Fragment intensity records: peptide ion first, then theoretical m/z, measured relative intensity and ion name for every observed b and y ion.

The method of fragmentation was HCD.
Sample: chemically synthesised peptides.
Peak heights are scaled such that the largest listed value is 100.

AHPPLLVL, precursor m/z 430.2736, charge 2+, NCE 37
132.102  100 <y1>
209.103  51 <b2>
231.170  31 <y2>
306.156  24 <b3>
403.209  15 <b4>
516.293  76 <b5>
629.377  69 <b6>
651.444  2 <y6>
728.445  5 <b7>

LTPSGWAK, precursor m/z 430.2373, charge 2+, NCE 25
147.113  1 <y1>
215.139  23 <b2>
218.150  1 <y2>
323.171  100 <y6^2>
373.695  3 <y7^2>
404.229  1 <y3>
461.251  4 <y4>
548.283  10 <y5>
645.336  77 <y6>
746.383  3 <y7>

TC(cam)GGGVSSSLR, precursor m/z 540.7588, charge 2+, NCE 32
175.119  4 <y1>
262.086  19 <b2>
288.203  1 <y2>
319.107  2 <b3>
375.235  2 <y3>
376.129  1 <b4>
433.150  1 <b5>
462.267  5 <y4>
490.235  8 <y10^2>
549.299  23 <y5>
648.367  6 <y6>
705.389  10 <y7>
762.410  19 <y8>
819.432  100 <y9>
979.463  3 <y10>

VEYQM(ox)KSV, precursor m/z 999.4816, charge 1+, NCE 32
229.118  100 <b2>
333.213  57 <y3>
392.182  51 <b3>
480.249  63 <y4>
520.240  80 <b4>
608.307  15 <y5>
667.276  43 <b5>
771.371  49 <y6>
795.371  29 <b6>
882.403  37 <b7>
900.413  19 <y7>

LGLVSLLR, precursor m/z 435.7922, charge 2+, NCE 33
171.113  19 <b2>
175.119  13 <y1>
284.197  23 <b3>
288.203  5 <y2>
294.197  1 <y5^2>
383.265  1 <b4>
401.287  9 <y3>
470.297  2 <b5>
488.319  100 <y4>
583.381  1 <b6>
587.388  84 <y5>
700.472  25 <y6>
757.493  91 <y7>

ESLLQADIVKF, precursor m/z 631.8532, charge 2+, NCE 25
166.086  18 <y1>
217.082  19 <b2>
294.181  100 <y2>
330.166  42 <b3>
393.250  24 <y3>
410.732  6 <y7^2>
443.250  14 <b4>
467.274  15 <y8^2>
506.334  12 <y4>
523.816  10 <y9^2>
549.314  2 <b10^2>
567.332  2 <y10^2>
571.309  7 <b5>
621.361  23 <y5>
642.346  4 <b6>
692.398  72 <y6>
757.373  6 <b7>
820.456  84 <y7>
870.457  8 <b8>
933.540  42 <y8>
969.525  12 <b9>
1046.625  11 <y9>
1097.620  1 <b10>
1133.656  2 <y10>

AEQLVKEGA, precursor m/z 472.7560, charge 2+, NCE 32
147.076  13 <y2>
201.087  61 <b2>
252.145  2 <y5^2>
276.119  6 <y3>
308.687  1 <y6^2>
329.146  40 <b3>
372.716  2 <y7^2>
404.214  100 <y4>
442.230  15 <b4>
503.282  72 <y5>
541.298  3 <b5>
616.366  44 <y6>
744.425  18 <y7>
798.436  2 <b7>
855.457  5 <b8>
873.468  2 <y8>

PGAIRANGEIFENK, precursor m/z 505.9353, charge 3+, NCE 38
131.081  5 <y2^2>
147.113  100 <y1>
155.081  53 <b2>
226.119  65 <b3>
248.156  10 <b5^2>
261.156  61 <y2>
390.198  11 <y3>
390.200  11 <y6^2>
433.728  44 <b9^2>
490.270  8 <b10^2>
537.267  20 <y4>
650.351  7 <y5>
709.873  27 <y13^2>
866.448  76 <b9>
979.532  23 <b10>
1126.600  6 <b11>

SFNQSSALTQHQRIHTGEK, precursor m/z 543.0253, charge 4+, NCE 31
147.113  39 <y1>
235.108  39 <b2>
276.155  6 <y2>
286.145  6 <y5^2>
349.151  8 <b3>
420.738  6 <y7^2>
434.225  11 <y4>
445.569  10 <y11^3>
484.767  8 <y8^2>
506.943  11 <y13^3>
535.953  20 <y14^3>
553.297  29 <y9^2>
564.964  38 <y15^3>
571.283  9 <y5>
617.326  22 <y10^2>
645.665  9 <y17^3>
667.850  72 <y11^2>
724.392  59 <y12^2>
759.910  46 <y13^2>
803.426  56 <y14^2>
846.942  100 <y15^2>